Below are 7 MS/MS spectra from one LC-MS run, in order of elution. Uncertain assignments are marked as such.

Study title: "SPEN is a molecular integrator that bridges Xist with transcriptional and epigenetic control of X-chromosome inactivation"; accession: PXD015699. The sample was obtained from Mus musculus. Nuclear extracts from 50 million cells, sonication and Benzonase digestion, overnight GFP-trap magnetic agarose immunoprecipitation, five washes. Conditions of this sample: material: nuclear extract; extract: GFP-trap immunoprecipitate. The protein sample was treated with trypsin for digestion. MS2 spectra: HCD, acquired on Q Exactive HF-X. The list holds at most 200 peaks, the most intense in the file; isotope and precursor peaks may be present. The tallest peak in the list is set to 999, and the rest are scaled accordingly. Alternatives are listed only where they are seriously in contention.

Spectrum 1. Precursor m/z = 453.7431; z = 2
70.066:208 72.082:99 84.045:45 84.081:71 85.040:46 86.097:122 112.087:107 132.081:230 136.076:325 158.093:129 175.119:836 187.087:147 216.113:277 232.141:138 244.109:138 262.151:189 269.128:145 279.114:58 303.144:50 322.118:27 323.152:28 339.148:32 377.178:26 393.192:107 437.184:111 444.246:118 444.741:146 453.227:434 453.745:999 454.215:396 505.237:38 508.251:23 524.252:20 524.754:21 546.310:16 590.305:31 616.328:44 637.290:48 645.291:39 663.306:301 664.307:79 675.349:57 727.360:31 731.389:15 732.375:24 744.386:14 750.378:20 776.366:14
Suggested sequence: LREFEGR (0.95)
Monoisotopic mass: 905.4719 Da; Precursor mass error: -0.3 ppm; Explained intensity: 41%; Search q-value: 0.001; Neutral mass: 905.472 Da
Peak labels:
ion	m/z
p(2+)	453.745
y1	175.119
p-18(2+)	444.741
y2	232.141
y1-17	158.093
immonium L/I	86.097
immonium R-17	112.087
b5	675.349
y5	637.290
immonium E-18	84.045
b6	732.375
y4	508.251
b4	546.310
y6-17	776.366

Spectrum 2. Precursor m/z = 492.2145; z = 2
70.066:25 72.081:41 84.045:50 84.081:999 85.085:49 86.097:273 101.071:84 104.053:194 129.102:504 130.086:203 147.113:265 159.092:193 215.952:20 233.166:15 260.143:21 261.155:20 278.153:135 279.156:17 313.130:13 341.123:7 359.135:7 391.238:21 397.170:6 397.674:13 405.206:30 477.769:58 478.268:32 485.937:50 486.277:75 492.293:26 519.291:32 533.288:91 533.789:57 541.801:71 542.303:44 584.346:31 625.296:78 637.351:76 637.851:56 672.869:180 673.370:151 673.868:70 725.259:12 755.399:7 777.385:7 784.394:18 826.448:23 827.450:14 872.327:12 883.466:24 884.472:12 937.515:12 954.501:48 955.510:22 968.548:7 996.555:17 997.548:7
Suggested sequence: DGWGYGSNK (0.99)
Monoisotopic mass: 982.4145 Da; Precursor mass error: -0.0 ppm; Explained intensity: 51%; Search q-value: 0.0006; Neutral mass: 982.414 Da
Peak labels:
ion	m/z
immonium K-17	84.081
y1-18	129.102
y1	147.113
y1-17	130.086
immonium W	159.092
y6	625.296
immonium K-17 M+1	85.085
y4	405.206
y2	261.155
y7-17(2+)	397.674
b3	359.135
b3-18	341.123

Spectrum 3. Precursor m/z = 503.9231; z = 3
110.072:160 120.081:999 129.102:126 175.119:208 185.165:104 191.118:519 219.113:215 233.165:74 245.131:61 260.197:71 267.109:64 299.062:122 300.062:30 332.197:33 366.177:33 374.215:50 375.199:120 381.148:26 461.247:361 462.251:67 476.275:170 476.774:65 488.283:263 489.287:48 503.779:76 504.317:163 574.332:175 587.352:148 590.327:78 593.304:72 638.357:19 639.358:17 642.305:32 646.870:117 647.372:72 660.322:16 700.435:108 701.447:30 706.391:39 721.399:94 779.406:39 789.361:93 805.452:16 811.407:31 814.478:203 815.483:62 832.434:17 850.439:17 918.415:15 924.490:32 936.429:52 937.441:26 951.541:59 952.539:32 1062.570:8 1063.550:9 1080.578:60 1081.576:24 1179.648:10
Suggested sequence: KEDSISEFLSQAR (0.99)
Monoisotopic mass: 1508.7471 Da; Precursor mass error: +0.3 ppm; Explained intensity: 37%; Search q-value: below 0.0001; Neutral mass: 1508.747 Da
Peak labels:
ion	m/z
immonium F	120.081
y4	461.247
y1	175.119
y5	574.332
y6	721.399
b7	789.361
y4 M+1	462.251
b8	936.429
y3	374.215
b6-18	642.305
b8 M+1	937.441
y7-18	832.434
y7	850.439
b6	660.322
b8-18	918.415
Likely interfering peptide: AFLVEHNLVLAER [z=3] - b2 219.113, b3 332.197, y3 375.199, y4 488.283, y5 587.352, y6 700.435, b7 811.407, y7 814.478, b8 924.490, y8 951.541, y9 1080.578, y10 1179.648

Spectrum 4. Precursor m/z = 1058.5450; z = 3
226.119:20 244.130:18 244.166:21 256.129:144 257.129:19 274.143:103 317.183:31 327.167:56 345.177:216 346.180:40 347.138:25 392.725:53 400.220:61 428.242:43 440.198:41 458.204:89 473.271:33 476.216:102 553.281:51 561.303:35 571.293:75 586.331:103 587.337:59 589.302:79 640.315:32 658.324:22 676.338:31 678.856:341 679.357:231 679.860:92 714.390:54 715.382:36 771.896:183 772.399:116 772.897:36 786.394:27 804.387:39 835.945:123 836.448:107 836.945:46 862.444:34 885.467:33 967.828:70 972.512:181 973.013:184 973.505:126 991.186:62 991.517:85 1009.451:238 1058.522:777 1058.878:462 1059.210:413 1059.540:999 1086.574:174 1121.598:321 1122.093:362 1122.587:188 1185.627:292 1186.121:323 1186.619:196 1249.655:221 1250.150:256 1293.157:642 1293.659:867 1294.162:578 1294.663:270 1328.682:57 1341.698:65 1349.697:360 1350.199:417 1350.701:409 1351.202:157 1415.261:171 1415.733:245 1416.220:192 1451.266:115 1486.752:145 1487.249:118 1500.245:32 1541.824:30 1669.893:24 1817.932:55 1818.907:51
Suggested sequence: TTAAMLSQQAQVSSVKWPSSVMAPGRGLER (0.99)
Monoisotopic mass: 3172.6121 Da; Precursor mass error: +0.3 ppm; Explained intensity: 65%; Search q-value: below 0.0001; Neutral mass: 3172.613 Da
Peak labels:
ion	m/z
y24(2+) M+1	1293.659
y24(2+)	1293.157
y24(2+) M+2	1294.162
y25(2+) M+1	1350.199
y25(2+) M+2	1350.701
y21(2+) M+1	1122.093
y25(2+)	1349.697
y13(2+)	678.856
y22(2+) M+1	1186.121
y21(2+)	1121.598
y22(2+)	1185.627
y24(2+) M+3	1294.663
y23(2+) M+1	1250.150
y13(2+) M+1	679.357
y23(2+)	1249.655
b4	345.177
y22(2+) M+2	1186.619
y21(2+) M+2	1122.587
y18(2+) M+1	973.013
y14(2+)	771.896
y18(2+)	972.512
y25(2+) M+3	1351.202
b3-18	256.129
y15(2+)	835.945
y14(2+) M+1	772.399
y15(2+) M+1	836.448
b3	274.143
b5	476.216
y13(2+) M+2	679.860
b5-18	458.204
y28(3+) M+1	991.517
b6	589.302
b6-18	571.293
b26-18(2+)	1341.698
y28(3+)	991.186
y3-17	400.220
b4-18	327.167
b17	1817.932
y7(2+)	392.725
y15(2+) M+2	836.945
y8(2+)	428.242
b4 M+1	346.180
b8	804.387
y14(2+) M+2	772.897
a6	561.303
y16(2+)	885.467
b29(2+)	1500.245
b7	676.338
a4	317.183
b8-18	786.394
b7-18	658.324
internal-APG	226.119
b3-18 M+1	257.129
internal-TAA	244.130

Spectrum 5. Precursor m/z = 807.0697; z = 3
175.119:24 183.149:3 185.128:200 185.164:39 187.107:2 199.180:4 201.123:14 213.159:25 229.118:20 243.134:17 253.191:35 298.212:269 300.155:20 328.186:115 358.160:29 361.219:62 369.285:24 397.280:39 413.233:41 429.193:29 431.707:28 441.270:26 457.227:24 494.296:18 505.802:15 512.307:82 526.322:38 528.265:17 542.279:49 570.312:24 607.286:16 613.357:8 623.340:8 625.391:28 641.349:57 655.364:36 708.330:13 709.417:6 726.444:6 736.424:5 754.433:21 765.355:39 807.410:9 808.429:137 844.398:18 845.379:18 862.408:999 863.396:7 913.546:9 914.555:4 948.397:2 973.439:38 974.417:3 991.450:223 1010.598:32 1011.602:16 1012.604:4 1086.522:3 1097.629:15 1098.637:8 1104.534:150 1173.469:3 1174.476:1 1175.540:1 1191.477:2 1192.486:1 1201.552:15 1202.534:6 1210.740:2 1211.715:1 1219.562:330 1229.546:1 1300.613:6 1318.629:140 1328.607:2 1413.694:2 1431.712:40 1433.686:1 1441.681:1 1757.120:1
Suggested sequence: NSGEETSSVGSSSISPGPLASLSLR (0.60) or none of these (0.40)
Neutral mass: 2418.187 Da
Peak labels:
ion	m/z
y10	1010.598
y1	175.119
y10 M+1	1011.602
y10(2+)	505.802
y11	1097.629
y9	913.546
y11 M+1	1098.637
y15(2+)	736.424
y9 M+1	914.555
y10 M+2	1012.604
b13-18	1191.477
b10	948.397
y12	1210.740
b13-18 M+1	1192.486

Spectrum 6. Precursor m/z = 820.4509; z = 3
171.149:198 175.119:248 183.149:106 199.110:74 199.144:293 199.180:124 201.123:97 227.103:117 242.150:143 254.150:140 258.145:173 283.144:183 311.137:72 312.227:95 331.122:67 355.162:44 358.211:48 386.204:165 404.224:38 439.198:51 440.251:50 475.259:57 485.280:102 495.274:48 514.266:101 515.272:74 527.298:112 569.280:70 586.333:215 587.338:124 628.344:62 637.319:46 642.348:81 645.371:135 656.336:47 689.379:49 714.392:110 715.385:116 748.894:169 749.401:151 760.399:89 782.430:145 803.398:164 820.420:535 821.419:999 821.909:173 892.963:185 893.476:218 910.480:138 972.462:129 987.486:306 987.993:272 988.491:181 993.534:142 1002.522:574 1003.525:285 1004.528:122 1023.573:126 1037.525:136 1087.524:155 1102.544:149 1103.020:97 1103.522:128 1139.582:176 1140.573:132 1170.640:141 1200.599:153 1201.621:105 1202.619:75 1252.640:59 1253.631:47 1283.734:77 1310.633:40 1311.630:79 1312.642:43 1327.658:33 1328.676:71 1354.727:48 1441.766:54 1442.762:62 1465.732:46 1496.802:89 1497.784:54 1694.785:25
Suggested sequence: VVLYSLGSAQSALFLQHGLATQR (0.99)
Monoisotopic mass: 2458.3332 Da; Precursor mass error: -1.0 ppm; Explained intensity: 23%; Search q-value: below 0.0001; Neutral mass: 2458.331 Da
Peak labels:
ion	m/z
b2	199.144
y1	175.119
y8-17	893.476
a2	171.149
y17(2+)	892.963
internal-SLG	258.145
y7	782.430
internal-GLA	242.150
y10	1170.640
y8	910.480
y6	645.371
y9	1023.573
b3	312.227
y11	1283.734
y13 M+1	1442.762
y6-17	628.344
y4	475.259
y13	1441.766
y3	404.224

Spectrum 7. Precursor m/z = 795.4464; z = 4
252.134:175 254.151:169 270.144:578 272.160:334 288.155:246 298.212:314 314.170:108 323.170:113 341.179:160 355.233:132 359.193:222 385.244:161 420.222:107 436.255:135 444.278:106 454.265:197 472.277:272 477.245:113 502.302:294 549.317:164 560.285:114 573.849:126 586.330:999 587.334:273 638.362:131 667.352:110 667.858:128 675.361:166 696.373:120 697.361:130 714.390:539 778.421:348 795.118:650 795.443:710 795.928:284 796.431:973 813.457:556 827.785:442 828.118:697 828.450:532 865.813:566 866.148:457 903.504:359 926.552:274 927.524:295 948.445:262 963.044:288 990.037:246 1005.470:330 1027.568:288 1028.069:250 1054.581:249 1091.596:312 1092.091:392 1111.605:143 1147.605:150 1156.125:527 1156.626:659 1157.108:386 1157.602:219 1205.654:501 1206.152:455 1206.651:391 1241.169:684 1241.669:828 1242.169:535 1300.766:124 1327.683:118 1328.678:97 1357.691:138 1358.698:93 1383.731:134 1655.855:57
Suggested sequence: LSSLALIAVEQELVNKLMEPERLGGIVEK (0.90)
Monoisotopic mass: 3177.7683 Da; Precursor mass error: -3.7 ppm; Explained intensity: 50%; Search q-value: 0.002; Neutral mass: 3177.756 Da
Peak labels:
ion	m/z
y22(2+) M+1	1241.669
p(4+)	795.443
y22(3+) M+1	828.118
y22(2+)	1241.169
y20(2+) M+1	1156.626
b3-18	270.144
y22(2+) M+2	1242.169
y22(3+) M+2	828.450
y20(2+)	1156.125
y21(2+)	1205.654
y21(2+) M+1	1206.152
y22(3+)	827.785
y19(2+) M+1	1092.091
y21(2+) M+2	1206.651
internal-SLA	272.160
internal-LAL	298.212
y19(2+)	1091.596
y17(2+)	963.044
y18(2+)	1027.568
b5	472.277
y18(2+) M+1	1028.069
b3	288.155
internal-SSLA	359.193
b5-18	454.265
internal-SLA-18	254.151
y10(2+)	549.317
internal-SLAL	385.244
y20-17(2+)	1147.605
a5	444.278